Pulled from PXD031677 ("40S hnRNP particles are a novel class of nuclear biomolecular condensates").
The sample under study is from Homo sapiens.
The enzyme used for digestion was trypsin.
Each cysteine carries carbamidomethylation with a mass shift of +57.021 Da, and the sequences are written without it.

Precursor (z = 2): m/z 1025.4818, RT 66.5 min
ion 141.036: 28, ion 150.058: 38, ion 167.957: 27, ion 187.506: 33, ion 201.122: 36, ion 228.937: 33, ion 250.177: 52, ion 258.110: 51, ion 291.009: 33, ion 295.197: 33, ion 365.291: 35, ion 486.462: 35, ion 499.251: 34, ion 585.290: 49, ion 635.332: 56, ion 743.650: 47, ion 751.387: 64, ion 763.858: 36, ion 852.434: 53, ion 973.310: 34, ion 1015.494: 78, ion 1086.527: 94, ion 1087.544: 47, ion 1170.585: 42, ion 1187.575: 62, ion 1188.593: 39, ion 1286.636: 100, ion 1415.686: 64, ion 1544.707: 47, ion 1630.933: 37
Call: YKTELCRTFSESGRCR
Probability correct: 60%
Matched peaks: 635.33 is b5 | 1286.64 is b10 | 1415.69 is b11